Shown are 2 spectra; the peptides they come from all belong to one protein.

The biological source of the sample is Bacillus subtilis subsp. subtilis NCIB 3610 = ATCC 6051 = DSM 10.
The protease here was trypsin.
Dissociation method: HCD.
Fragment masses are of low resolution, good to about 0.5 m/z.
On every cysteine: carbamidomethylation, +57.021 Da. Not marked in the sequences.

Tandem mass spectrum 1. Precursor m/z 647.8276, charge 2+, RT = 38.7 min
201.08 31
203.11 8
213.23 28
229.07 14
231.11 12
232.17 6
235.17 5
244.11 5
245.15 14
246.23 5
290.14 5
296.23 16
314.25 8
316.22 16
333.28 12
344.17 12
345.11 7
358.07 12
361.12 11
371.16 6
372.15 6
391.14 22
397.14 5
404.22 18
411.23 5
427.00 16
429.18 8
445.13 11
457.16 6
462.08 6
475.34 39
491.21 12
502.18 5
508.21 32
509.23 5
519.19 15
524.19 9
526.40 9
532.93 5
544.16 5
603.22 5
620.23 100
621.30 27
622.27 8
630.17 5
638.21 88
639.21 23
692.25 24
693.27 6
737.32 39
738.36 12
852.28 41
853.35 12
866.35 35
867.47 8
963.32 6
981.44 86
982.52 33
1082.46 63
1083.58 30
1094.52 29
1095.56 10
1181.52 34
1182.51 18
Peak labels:
y2 290.14
y3 361.12
y4 508.21
y5 621.30
y6 692.25
y7 852.28
y7++ 427.00
y8 981.44
y9 1082.46
y10 1181.52
b2 213.23
b3 314.25
b5 603.22
y3-NH3 344.17
y8-H2O 963.32
b3-H2O 296.23
y4-NH3 or y8++ 491.21
y4 13C 509.23
y5 13C 622.27
y6 13C 693.27
y7 13C 853.35
y8 13C 982.52
y9 13C 1083.58
y10 13C 1182.51
Putative peptide: LVTECAIFADR [99%]

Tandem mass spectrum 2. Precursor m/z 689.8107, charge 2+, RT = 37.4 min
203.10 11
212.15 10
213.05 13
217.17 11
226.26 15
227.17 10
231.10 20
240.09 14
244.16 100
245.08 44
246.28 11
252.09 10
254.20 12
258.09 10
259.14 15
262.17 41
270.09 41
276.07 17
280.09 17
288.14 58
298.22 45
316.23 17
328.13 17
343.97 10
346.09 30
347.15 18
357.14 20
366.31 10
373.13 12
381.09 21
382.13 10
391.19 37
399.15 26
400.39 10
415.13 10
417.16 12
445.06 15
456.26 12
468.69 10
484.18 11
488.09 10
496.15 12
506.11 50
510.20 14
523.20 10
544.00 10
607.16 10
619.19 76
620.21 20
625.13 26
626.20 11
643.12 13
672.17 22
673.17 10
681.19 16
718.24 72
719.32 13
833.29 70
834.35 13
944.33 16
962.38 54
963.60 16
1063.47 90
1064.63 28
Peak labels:
y2 262.17
y3 391.19
y4 506.11
y5 619.19
y6 718.24
y7 833.29
y8 962.38
y9 1063.47
y3-H2O 373.13
y4-H2O 488.09
y8-H2O 944.33
b3-H2O 399.15
b5-H2O 643.12
a2 288.14
b3 or y7++ 417.16
y5 13C 620.21
y6 13C 719.32
y7 13C 834.35
y9 13C 1064.63
Putative peptide: EWTEDVLDESR [99%]

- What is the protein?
  Endoribonuclease YloC (yloC, O34441).

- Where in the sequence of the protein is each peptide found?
  EWTEDVLDESR (194-204), LVTECAIFADR (205-215).

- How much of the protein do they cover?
  22 of 291 amino acid residues (8%).